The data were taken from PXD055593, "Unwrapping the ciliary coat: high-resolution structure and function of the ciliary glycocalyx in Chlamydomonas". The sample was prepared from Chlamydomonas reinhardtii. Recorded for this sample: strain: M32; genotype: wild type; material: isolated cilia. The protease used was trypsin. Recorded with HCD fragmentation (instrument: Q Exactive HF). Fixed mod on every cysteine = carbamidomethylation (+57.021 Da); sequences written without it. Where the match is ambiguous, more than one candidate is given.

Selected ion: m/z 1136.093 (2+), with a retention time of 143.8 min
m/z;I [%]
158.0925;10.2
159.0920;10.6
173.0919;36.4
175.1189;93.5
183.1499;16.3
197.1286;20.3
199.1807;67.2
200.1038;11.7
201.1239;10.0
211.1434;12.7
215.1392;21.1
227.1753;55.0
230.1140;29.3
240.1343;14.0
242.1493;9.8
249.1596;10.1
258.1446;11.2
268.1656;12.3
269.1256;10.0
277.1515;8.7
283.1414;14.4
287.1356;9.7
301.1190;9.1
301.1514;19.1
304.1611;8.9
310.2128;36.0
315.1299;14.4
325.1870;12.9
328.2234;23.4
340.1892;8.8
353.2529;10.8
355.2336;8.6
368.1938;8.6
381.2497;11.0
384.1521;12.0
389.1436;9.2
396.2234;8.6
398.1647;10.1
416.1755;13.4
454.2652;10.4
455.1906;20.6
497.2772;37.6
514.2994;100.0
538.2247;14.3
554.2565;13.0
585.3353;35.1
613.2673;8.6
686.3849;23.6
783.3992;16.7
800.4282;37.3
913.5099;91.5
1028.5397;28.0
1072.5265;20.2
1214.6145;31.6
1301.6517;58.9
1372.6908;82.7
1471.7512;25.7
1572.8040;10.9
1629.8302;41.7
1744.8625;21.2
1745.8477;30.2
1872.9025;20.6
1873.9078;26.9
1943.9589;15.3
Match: LLTAGADGTVASWDINTAPLER, probability 99%
Modified residues: none
Formula: C99H159N27O34
Monoisotopic mass: 2270.1543 Da
Share of listed intensity explained: 82%
Bonds covered: 18 of 21
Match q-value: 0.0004
From protein: Cilia- and flagella-associated protein 251 (CHLRE_03g185650v5, A0A2K3DY12)
Precursor neutral mass: 2270.171 Da
Residues the ladder does not order: G5-A6, P19-L20
Labelled peaks: 158.0925 y1-17 | 159.0920 immonium W | 173.0919 internal-TA | 175.1189 y1 | 183.1499 internal-PL-28 | 197.1286 internal-LT-18 | 199.1807 a2 | 200.1038 internal-AGA | 201.1239 internal-TV | 211.1434 internal-PL | 215.1392 internal-LT | 227.1753 b2 | 230.1140 internal-TAG | 240.1343 internal-GTV-18 | 258.1446 internal-GTV | 287.1356 y2-17 | 301.1514 internal-TAGA | 304.1611 y2 | 310.2128 b3-18 | 315.1299 internal-AGAD | 328.2234 b3 | 340.1892 internal-PLE | 381.2497 b4-18 | 389.1436 internal-SWD | 497.2772 y4-17 | 514.2994 y4 | 585.3353 y5 | 686.3849 y6 | 783.3992 y7-17 | 800.4282 b9 | 913.5099 y8 | 1028.5397 y9 | 1214.6145 y10 | 1301.6517 y11 | 1372.6908 y12 | 1471.7512 b15 | 1572.8040 y14 | 1629.8302 y15 | 1744.8625 y16 | 1872.9025 y18 | 1873.9078 y18 iso1 | 1943.9589 y19